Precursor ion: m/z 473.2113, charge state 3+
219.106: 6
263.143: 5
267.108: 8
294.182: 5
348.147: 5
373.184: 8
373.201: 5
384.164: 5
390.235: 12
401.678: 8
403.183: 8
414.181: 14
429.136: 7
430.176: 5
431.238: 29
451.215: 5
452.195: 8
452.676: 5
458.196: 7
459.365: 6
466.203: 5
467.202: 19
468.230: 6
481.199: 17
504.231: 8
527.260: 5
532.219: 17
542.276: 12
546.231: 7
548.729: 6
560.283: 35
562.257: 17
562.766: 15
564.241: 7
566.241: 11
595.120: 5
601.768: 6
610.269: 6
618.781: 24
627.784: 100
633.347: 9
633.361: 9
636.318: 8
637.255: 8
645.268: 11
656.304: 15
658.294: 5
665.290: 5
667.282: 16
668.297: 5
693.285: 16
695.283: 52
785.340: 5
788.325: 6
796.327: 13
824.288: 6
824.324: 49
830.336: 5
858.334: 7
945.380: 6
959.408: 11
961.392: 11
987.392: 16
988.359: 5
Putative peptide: YMRDEYEHFK
P(correct): 0.99
Modifications: none
Molecular formula: C64H88N16O19S
Calculated monoisotopic mass: 1416.6132 Da
Share of listed intensity explained: 48%
Neutral mass: 1416.612 Da
Residues the ladder does not order: F9-K10
Identified fragments:
| m/z | ion |
|---|---|
| 627.784 | y9^2 |
| 695.283 | b5 |
| 560.283 | y4 |
| 431.238 | y3 |
| 618.781 | y9-H2O^2 |
| 467.202 | precursor-H2O^3 |
| 532.219 | internal MRDE |
| 562.257 | y8^2 |
| 987.392 | b7 |
| 414.181 | internal EHF |
| 542.276 | y4-H2O |
| 566.241 | b4 |
| 267.108 | internal EH |
| 564.241 | internal RDEY |
| 348.147 | b5^2 |
| 294.182 | y2 |
| 451.215 | b3 |
| 430.176 | internal YEH |
Probably co-isolated: FHLEEEGSVKDK, charge 3, m/z 473.24; its peaks: y3 390.235, b4 527.260, y6 633.361, b5 656.304

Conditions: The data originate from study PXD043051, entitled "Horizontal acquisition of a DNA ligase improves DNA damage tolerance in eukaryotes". The sample was taken from Adineta vaga. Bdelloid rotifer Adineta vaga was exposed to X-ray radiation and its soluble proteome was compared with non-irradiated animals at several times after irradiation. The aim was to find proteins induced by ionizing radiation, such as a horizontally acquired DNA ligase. The sample: material: whole animal soluble protein extract. Protease: trypsin. Instrument for these spectra: timsTOF Pro.